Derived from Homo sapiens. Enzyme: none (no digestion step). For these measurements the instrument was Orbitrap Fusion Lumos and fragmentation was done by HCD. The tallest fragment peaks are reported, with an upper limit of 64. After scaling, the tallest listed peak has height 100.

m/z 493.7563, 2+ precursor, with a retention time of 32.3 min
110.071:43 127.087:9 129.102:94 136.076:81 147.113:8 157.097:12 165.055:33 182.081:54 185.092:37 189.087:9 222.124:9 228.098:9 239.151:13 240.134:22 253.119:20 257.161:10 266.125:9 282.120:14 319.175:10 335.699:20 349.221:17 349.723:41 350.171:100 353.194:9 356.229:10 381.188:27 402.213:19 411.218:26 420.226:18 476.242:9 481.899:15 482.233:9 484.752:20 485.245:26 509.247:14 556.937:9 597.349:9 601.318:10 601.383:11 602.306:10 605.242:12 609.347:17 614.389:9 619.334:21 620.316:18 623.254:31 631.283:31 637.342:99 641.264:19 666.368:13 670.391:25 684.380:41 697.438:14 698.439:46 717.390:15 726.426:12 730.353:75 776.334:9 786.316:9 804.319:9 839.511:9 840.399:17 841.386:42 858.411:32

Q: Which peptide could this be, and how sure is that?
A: KQVGSHPSF, 99%

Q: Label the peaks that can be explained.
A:
m/z 253.119: y2
m/z 350.171: y3
m/z 631.283: y6
m/z 730.353: y7
m/z 858.411: y8
m/z 257.161: b2
m/z 356.229: b3
m/z 637.342: b6
m/z 319.175: b6(2+)
m/z 411.218: b8(2+)
m/z 840.399: y8-18
m/z 841.386: y8-17
m/z 239.151: b2-18
m/z 240.134: b2-17
m/z 619.334: b6-18
m/z 620.316: b6-17
m/z 402.213: b8-18(2+)
m/z 609.347: a6
m/z 484.752: precursor-18(2+)
m/z 485.245: precursor-17(2+)
m/z 129.102: internal VG-28
m/z 157.097: internal VG
m/z 185.092: internal PS
m/z 282.120: internal GSH
m/z 381.188: internal VGSH
m/z 110.071: imm. H

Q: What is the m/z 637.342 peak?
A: Ion b6 is the peak at m/z 637.342: the first 6 residues (KQVGSH), charge 1+.